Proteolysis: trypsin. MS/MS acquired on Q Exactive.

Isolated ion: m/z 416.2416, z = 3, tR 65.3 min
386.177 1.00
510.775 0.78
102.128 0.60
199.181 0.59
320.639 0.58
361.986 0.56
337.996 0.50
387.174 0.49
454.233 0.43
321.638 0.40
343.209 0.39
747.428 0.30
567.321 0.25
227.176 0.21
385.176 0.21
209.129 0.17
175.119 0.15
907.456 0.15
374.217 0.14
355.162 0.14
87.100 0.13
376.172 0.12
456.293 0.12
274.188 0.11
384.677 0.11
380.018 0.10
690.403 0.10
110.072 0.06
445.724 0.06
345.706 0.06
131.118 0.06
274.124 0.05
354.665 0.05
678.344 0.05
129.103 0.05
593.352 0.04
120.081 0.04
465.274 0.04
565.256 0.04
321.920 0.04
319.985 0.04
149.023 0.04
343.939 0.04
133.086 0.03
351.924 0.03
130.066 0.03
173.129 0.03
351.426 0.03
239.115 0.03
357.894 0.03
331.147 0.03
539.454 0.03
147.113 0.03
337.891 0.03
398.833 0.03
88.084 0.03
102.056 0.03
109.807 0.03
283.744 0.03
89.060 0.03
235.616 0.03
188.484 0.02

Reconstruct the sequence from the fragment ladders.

For the precursor at m/z 416.2416 in charge state 3+, the neutral mass is 1245.703 Da.

y fragments, read from the C-terminus, starting with one water and one proton (19.018):
y1 175.119: +156.101 = R
y3 343.209: +168.090 = a gap that could be A + P
y4 456.293: +113.084 = L/I
y5 593.352: +137.059 = H
y6 690.403: +97.051 = P
y7 747.428: +57.025 = G
y8 907.456: +160.028 = C(+57.02)
MH+ minus the last y ion: 339.25 = a gap of unknown composition

That gives <gap 339.25>C[+57.0215]GPHL<gap 168.090>R; these steps do not settle the rest. Leu and Ile weigh the same, so both are written L.

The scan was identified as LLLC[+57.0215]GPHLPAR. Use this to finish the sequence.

The gap of 339.25 is LLL, calculated 339.252.
The gap of 168.090 is PA, calculated 168.090.
Whole peptide: calculated 1245.702 Da, measured 1245.703.

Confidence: very high
Peak assignments: 510.775 [y9 2+], 199.181 [a2], 454.233 [y8 2+], 343.209 [y3], 747.428 [y7], 567.321 [y10 2+], 227.176 [b2], 175.119 [y1], 907.456 [y8], 374.217 [y7 2+], 456.293 [y4], 690.403 [y6], 110.072 [immonium H], 445.724 [y8-NH3 2+], 345.706 [y6 2+], 593.352 [y5], 331.147 [internal LC[+57.0215]G]